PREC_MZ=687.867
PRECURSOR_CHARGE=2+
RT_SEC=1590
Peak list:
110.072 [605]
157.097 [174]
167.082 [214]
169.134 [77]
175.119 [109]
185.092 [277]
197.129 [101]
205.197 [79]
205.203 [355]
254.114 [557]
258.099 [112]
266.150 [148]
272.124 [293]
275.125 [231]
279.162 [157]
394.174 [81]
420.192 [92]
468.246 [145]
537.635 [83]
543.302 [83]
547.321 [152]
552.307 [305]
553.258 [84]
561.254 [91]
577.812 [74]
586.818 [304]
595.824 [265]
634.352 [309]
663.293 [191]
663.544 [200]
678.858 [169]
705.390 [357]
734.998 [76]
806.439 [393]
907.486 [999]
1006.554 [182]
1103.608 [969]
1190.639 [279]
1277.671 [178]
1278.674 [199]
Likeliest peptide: PSSPVTTASGTTLR
Confidence: 99%
Calculated monoisotopic mass: 1373.7151 Da; Matched intensity: 73%; Protein: Chromodomain-helicase-DNA-binding protein 8 (CHD8, Q9HCK8); Organism: Homo sapiens; Observed mass: 1373.719 Da; Order taken from the database: G10-L13
Peak identities: y1 = 175.119, y5 = 547.321, y6 = 634.352, y7 = 705.390, y8 = 806.439, y9 = 907.486, y10 = 1006.554, y11 = 1103.608, y11²⁺ = 552.307, y12 = 1190.639, y12²⁺ = 595.824, y13 = 1277.671, b2 = 185.092, b3 = 272.124, b5 = 468.246, y11-H2O²⁺ = 543.302, y12-H2O²⁺ = 586.818, b2-H2O = 167.082, b3-H2O = 254.114, a2 = 157.097, p-H2O²⁺ = 678.858, int. PV-CO = 169.134, int. PV = 197.129, y13 13C = 1278.674

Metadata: Material from Homo sapiens was analysed. Sample conditions: strain: U2OS; material: cells; method: Q Exactive HF; fraction: F4. How were the ions fragmented? By HCD.